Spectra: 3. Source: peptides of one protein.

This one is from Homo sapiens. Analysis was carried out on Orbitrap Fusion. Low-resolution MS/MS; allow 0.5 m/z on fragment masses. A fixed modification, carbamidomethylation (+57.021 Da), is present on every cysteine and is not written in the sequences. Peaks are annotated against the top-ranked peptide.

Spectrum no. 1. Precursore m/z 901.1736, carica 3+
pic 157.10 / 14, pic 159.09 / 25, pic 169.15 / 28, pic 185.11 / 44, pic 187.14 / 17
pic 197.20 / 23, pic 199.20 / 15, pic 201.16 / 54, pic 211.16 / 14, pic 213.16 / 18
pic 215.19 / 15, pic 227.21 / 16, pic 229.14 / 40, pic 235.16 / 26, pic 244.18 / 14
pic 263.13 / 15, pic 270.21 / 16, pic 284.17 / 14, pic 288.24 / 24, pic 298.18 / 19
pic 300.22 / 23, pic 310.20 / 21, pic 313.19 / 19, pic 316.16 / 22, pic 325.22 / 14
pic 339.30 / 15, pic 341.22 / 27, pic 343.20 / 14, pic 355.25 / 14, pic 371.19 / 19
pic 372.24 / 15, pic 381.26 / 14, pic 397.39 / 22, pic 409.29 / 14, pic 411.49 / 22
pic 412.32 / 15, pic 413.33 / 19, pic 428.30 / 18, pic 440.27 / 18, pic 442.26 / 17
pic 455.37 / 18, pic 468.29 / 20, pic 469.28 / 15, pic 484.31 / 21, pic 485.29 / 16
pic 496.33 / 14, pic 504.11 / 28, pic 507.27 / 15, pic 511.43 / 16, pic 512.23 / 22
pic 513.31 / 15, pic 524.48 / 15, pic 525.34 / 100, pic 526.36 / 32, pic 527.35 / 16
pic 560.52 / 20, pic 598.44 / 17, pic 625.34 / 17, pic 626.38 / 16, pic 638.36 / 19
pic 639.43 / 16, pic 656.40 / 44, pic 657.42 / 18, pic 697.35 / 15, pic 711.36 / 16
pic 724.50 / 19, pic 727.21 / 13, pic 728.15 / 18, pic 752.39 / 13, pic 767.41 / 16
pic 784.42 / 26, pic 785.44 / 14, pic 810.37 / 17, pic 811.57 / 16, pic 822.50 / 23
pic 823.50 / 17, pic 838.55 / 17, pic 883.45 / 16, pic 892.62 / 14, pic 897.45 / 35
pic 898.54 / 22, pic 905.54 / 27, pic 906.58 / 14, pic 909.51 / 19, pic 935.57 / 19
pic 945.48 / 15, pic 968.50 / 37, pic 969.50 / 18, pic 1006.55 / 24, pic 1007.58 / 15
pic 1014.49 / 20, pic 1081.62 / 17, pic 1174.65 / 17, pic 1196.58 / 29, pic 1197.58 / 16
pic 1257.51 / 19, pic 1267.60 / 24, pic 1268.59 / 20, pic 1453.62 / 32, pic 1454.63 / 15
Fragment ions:
| m/z | ion |
|---|---|
| 341.22 | y2+ |
| 428.30 | y3+ |
| 525.34 | y4+ |
| 263.13 | y4++ |
| 656.40 | y5+ |
| 784.42 | y6+ |
| 897.45 | y7+ |
| 968.50 | y8+ |
| 1081.62 | y9+ |
| 1196.58 | y10+ |
| 1267.60 | y11+ |
| 229.14 | b2+ |
| 316.16 | b3+ |
| 512.23 | b5+ |
| 625.34 | b6+ |
| 724.50 | b7+ |
| 507.27 | y4-H2O+ |
| 638.36 | y5-H2O+ |
| 767.41 | y6-NH3+ |
| 211.16 | b2-H2O+ |
| 298.18 | b3-H2O+ |
| 935.57 | b9-H2O+ |
| 201.16 | a2+ |
| 484.31 | a5+ |
| 159.09 | Imm-W |
| 526.36 | y4+ iso1 |
| 657.42 | y5+ iso1 |
| 785.44 | y6+ iso1 |
| 898.54 | y7+ iso1 |
| 969.50 | y8+ iso1 |
| 1197.58 | y10+ iso1 |
| 1268.59 | y11+ iso1 |
Peptide: DLSPVIVTQLALAIADLALQMPSWK(+8), 0.99

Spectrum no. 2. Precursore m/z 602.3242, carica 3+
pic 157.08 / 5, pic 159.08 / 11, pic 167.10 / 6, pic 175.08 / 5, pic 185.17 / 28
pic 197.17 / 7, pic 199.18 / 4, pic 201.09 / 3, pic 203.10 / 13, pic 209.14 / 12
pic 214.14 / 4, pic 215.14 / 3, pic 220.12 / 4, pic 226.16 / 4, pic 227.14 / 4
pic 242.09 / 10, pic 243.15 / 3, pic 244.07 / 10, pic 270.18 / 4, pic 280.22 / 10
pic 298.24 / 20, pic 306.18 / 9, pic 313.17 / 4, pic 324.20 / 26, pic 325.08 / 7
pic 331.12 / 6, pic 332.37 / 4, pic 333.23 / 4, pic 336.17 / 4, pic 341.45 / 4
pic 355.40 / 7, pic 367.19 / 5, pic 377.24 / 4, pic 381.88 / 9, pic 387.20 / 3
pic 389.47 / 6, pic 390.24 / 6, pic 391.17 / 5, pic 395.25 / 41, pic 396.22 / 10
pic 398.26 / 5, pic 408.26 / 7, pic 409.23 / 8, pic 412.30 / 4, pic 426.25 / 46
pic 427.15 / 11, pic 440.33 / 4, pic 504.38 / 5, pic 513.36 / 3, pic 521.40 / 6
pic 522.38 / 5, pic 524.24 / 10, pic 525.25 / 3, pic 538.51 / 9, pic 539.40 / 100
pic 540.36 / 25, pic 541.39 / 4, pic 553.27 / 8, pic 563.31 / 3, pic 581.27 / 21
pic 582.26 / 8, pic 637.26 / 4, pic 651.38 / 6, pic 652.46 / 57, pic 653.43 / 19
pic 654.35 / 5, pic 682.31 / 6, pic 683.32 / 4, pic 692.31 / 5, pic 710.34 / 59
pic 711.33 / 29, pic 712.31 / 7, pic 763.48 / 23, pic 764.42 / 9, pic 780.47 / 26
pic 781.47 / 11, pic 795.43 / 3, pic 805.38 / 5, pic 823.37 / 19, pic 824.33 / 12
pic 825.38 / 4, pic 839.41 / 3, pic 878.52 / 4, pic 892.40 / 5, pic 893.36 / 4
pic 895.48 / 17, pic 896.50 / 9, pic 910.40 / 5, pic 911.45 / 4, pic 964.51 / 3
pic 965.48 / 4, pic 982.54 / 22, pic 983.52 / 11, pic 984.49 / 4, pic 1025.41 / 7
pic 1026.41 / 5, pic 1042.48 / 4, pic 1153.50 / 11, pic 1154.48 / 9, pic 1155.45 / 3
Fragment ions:
| m/z | ion |
|---|---|
| 185.17 | y1+ |
| 298.24 | y2+ |
| 426.25 | y3+ |
| 539.40 | y4+ |
| 652.46 | y5+ |
| 780.47 | y6+ |
| 895.48 | y7+ |
| 982.54 | y8+ |
| 324.20 | b3+ |
| 395.25 | b4+ |
| 581.27 | b5+ |
| 710.34 | b6+ |
| 823.37 | b7+ |
| 412.30 | b7++ |
| 910.40 | b8+ |
| 1025.41 | b9+ |
| 513.36 | b9++ |
| 1153.50 | b10+ |
| 167.10 | y1-H2O+ |
| 280.22 | y2-H2O+ |
| 408.26 | y3-H2O+ |
| 409.23 | y3-NH3+ |
| 763.48 | y6-NH3+ |
| 306.18 | b3-H2O+ |
| 377.24 | b4-H2O+ |
| 563.31 | b5-H2O+ |
| 692.31 | b6-H2O+ |
| 805.38 | b7-H2O+ |
| 892.40 | b8-H2O+ |
| 553.27 | a5+ |
| 159.08 | Imm-W |
| 396.22 | b4+ iso1 |
| 427.15 | y3+ iso1 |
| 540.36 | y4+ iso1 |
| 582.26 | b5+ iso1 |
| 653.43 | y5+ iso1 |
| 711.33 | b6+ iso1 |
| 764.42 | y6-NH3+ iso1 |
| 781.47 | y6+ iso1 |
| 824.33 | b7+ iso1 |
| 896.50 | y7+ iso1 |
| 911.45 | b8+ iso1 |
| 983.52 | y8+ iso1 |
| 1026.41 | b9+ iso1 |
| 1154.48 | b10+ iso1 |
Peptide: SVHAWEISDQLLQIR(+10), 0.99

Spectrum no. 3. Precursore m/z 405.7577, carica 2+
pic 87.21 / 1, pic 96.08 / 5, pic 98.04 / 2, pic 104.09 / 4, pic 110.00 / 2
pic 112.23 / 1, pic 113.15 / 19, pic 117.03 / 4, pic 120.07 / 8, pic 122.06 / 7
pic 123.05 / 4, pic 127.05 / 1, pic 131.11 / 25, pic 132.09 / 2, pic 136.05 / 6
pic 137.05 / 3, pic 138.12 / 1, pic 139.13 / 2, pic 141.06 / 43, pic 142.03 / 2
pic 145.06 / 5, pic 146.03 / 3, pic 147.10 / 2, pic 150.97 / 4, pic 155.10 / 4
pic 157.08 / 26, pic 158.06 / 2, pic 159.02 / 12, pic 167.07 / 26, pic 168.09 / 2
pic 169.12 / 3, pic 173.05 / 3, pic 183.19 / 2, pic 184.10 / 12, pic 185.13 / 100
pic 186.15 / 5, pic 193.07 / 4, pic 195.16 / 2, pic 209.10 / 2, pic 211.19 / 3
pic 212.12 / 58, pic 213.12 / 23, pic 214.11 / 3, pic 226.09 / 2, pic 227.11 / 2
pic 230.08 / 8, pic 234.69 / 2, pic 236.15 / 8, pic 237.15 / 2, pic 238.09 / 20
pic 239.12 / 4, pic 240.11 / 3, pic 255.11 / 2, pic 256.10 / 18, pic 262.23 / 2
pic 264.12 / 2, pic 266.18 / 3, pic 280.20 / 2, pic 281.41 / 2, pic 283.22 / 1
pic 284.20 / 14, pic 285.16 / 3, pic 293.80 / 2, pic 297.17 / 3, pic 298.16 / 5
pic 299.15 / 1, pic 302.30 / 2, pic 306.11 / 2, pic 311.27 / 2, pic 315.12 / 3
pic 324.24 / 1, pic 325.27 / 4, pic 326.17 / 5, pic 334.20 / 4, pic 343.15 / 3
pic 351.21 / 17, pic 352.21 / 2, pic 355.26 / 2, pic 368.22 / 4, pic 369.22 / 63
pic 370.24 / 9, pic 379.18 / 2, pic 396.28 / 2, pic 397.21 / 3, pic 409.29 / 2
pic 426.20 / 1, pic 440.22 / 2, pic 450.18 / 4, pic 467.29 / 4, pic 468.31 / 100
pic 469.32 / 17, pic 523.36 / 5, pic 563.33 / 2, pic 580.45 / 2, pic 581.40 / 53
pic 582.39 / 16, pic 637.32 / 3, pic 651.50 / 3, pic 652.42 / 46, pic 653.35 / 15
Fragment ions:
| m/z | ion |
|---|---|
| 185.13 | y1+ |
| 256.10 | y2+ |
| 369.22 | y3+ |
| 468.31 | y4+ |
| 581.40 | y5+ |
| 652.42 | y6+ |
| 159.02 | b2+ |
| 230.08 | b3+ |
| 343.15 | b4+ |
| 167.07 | y1-H2O+ |
| 238.09 | y2-H2O+ |
| 351.21 | y3-H2O+ |
| 141.06 | b2-H2O+ |
| 212.12 | b3-H2O+ |
| 131.11 | a2+ |
| 370.24 | y3+ iso1 |
| 469.32 | y4+ iso1 |
| 582.39 | y5+ iso1 |
| 653.35 | y6+ iso1 |
Peptide: GTALVLAR(+10), 0.99

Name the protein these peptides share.
Transportin-3 (TNPO3, Q9Y5L0).

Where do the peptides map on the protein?
SVHAWEISDQLLQIR (40-54), DLSPVIVTQLALAIADLALQMPSWK (99-123), GTALVLAR (564-571).

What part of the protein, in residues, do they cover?
That is 48 of 923 residues, so 5%.